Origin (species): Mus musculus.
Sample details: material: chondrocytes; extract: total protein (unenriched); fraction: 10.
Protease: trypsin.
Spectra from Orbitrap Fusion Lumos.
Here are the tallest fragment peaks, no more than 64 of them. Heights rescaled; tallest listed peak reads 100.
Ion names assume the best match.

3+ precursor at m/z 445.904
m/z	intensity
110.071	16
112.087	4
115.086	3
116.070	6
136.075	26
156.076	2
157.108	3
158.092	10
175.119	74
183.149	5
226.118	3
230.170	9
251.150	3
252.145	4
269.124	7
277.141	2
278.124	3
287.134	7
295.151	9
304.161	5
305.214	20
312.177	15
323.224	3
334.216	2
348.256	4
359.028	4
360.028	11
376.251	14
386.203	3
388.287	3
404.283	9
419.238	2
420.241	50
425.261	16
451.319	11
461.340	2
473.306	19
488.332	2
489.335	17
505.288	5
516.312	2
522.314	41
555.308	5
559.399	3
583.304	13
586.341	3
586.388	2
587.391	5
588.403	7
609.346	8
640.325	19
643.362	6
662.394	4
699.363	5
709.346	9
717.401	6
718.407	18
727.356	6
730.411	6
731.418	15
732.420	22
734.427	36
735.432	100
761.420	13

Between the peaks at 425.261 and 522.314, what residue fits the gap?
A difference of 97.053 is observed; it matches proline (P), residue mass 97.053.

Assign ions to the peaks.
y(1) +R (175.119) | y(2) +H (312.177) | y(3) +L (425.261) | y(4) +P (522.314) | y(5) +S (609.346) | b(1) +[TMTpro]-D (420.241) | b(2) +Y (583.304) | b(3) +G (640.325) | b(4) +S (727.356) | y(1)-H2O (157.108) | y(1)-NH3 (158.092) | y(2)-NH3 (295.151) | y(4)-NH3 (505.288) | b(4)-H2O (709.346) | a(2) (555.308) | a(4) (699.363) | internal LH (251.150) | imm H (110.071) | imm R-NH3 (112.087) | imm Y (136.075) | tag ion (305.214)

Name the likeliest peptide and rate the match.
[TMTpro]-DYGSSPLHR
P(correct): 99%

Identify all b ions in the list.
b1, b2, b3 and b4.

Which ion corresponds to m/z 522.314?
m/z 522.314 is y(4): the last 4 residues (PLHR), charge 1+.

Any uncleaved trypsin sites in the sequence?
The peptide contains none.

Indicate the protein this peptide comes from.
Polypyrimidine tract-binding protein 1 (Ptbp1, P17225), residues 453 to 461.